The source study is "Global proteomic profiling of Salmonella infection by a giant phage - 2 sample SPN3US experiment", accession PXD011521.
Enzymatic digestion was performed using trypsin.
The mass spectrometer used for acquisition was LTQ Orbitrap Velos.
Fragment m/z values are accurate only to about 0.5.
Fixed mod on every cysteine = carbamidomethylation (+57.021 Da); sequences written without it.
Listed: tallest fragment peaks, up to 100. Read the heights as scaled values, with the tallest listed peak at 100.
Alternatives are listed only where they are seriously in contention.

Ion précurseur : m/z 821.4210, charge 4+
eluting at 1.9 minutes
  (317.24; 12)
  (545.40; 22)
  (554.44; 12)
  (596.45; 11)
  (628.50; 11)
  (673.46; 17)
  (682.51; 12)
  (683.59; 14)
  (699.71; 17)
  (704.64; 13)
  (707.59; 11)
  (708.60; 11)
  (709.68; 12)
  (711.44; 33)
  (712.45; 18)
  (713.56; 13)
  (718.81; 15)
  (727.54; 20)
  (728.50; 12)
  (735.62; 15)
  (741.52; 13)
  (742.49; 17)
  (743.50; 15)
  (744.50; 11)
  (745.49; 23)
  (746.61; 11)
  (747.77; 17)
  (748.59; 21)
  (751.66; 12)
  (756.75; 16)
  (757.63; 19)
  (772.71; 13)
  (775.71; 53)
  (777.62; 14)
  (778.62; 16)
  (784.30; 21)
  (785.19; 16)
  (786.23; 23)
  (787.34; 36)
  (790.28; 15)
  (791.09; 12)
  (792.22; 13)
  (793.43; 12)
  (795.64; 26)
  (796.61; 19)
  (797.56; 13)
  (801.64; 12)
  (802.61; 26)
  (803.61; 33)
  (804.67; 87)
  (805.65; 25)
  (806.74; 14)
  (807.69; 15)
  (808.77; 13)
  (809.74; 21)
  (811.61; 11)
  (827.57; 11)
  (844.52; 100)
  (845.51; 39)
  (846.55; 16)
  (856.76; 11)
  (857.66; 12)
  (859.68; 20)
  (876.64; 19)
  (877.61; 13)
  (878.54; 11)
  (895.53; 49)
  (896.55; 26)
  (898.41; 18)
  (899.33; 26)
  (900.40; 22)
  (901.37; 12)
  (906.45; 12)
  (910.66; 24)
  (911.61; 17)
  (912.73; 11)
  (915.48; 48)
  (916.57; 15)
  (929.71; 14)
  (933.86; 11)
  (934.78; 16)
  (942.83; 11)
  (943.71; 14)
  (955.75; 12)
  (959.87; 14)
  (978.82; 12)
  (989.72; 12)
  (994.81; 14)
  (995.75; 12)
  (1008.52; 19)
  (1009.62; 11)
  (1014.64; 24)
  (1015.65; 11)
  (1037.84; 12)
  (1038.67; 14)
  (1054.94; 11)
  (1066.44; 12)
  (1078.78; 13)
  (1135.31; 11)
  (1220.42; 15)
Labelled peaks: 844.52 (y8), 915.48 (y9), 845.51 (y8 isotope), 787.34 (y7), 1014.64 (y10), 910.66 (b8), 786.23 (y16++), 545.40 (y5), 673.46 (y6), 911.61 (b8 isotope), 916.57 (y9 isotope), 1220.42 (b24++), 1038.67 (b9), 929.71 (y19++), 1078.78 (b21++), 554.44 (b5), 682.51 (b6), 978.82 (b19++), 1037.84 (y21++), 317.24 (y3), 811.61 (b7), 1135.31 (b22++), 1015.65 (y10 isotope)
Top hit: LLDIVQEVQNGSESISTAAAQ[Deamidated]IVAGNQDLAAR
Conf.: 0.55
Alternatives: LLDIVQEVQN[Deamidated]GSESISTAAAQIVAGNQDLAAR 0.30
Same sequence; the site is what is uncertain.
Observed mass: 3281.655 Da